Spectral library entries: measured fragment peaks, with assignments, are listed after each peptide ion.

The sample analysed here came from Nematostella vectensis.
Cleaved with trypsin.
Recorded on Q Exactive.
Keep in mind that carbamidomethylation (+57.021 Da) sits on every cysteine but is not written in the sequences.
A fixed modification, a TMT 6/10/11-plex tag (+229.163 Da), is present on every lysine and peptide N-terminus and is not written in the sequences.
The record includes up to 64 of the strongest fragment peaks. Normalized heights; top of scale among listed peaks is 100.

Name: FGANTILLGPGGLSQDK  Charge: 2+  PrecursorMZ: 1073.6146
100.103 5
110.071 3
136.075 4
140.046 4
158.135 3
175.118 3
176.159 17
188.159 9
229.166 3
230.169 100 cleaved tag
248.180 3
313.243 3
330.269 3
343.253 3
349.242 11 a1
376.274 86 y1
377.237 20 b1
434.258 14 b2
477.300 7 a3
491.300 15 y2
505.295 17 b3
591.345 4 a4
619.334 19 b4
644.342 3
655.304 3
676.352 6
692.389 12 a5
702.371 6 b5-H2O
706.389 22 y4
720.384 50 b5
789.441 6
805.472 17 a6
815.457 9 b6-H2O
819.472 6 y5
833.468 49 b6
876.494 9 y6
918.556 4 a7
929.530 3 b7-NH3
930.457 6
933.514 7 y7
946.551 59 b7
986.493 5
1030.567 31 y8
1052.558 3
1059.635 26 b8
1069.580 3 y9-H2O
1085.561 4
1087.588 56 y9
1116.657 12 b9
1198.640 5
1200.672 21 y10
1313.757 16 y11
1328.750 3
1426.838 4 y12
1441.838 4
1528.888 6
1642.930 3
1745.876 4
1770.982 4
1771.953 9
1972.077 4
1989.085 7
1990.090 19
2129.213 13
Assignment confidence: 99%

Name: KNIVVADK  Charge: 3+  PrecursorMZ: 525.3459
110.071 5
136.075 6
158.135 4
175.118 11
176.159 9
188.159 5
218.149 3
219.146 8
230.169 45 cleaved tag
334.172 4
350.735 3
376.274 46 y1
393.280 6
405.208 4
407.281 7
419.241 5
433.295 3
456.813 5
483.310 3
491.300 15 y2
530.347 23
544.340 4
547.308 3
559.430 11 a1
562.337 35 y3
587.425 11 b1
629.423 5
630.327 6
661.405 40 y4
673.472 11 a2
689.425 4
701.467 42 b2
707.948 3
708.449 46
717.419 7
753.424 17
756.490 6
760.472 21 y5
762.368 5
781.419 14
786.556 87 a3
814.551 76 b3
855.559 4
869.630 3
873.555 3 y6
885.623 23 a4
891.436 4
892.433 9
913.618 69 b4
916.486 4
984.692 4 a5
987.598 6 y7
1012.687 31 b5
1040.622 3
1041.623 6
1083.723 12 b6
1198.749 23 b7
1216.760 5
1257.765 7
1259.760 13
1344.854 9
1398.868 7
1416.888 100
1556.991 6
Assignment confidence: 99%

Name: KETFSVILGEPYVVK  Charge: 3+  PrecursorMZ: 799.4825
110.071 4
120.080 2 imm. F
136.075 8 imm. Y
175.118 5
176.159 5
187.070 2 internal GE
188.159 2
199.179 3 internal IL-CO
227.174 3 internal IL
230.169 31 cleaved tag
233.127 18 internal PY-CO
261.122 18 internal PY
300.154 2 internal LGE
301.242 3
329.237 5
360.190 10 internal PYV
376.274 40 y1
475.342 42 y2
525.811 2
574.410 28 y3
575.345 4
587.425 3 b1
604.361 4
631.888 3
684.420 2
716.468 6 b2
737.473 14 y4
778.499 2
796.511 3
817.514 8 b3
834.524 64 y5
849.535 3
886.451 3
893.513 2
894.518 6
924.566 7
936.588 6 a4
963.565 4 y6
964.582 11 b4
1020.587 18 y7
1023.621 12 a5
1033.605 13 b5-H2O
1051.614 69 b5
1104.677 3
1120.671 3
1122.687 36 a6
1132.671 20 b6-H2O
1150.682 100 b6
1235.770 8 a7
1246.756 3 y9
1263.765 73 b7
1268.714 2
1274.646 3
1376.849 22 b8
1389.915 2
1433.868 21 b9
1439.821 5
1440.818 6
1481.847 2
1499.858 10
1534.894 9
1562.912 18 b10
1597.943 35
2239.304 2
Assignment confidence: 99%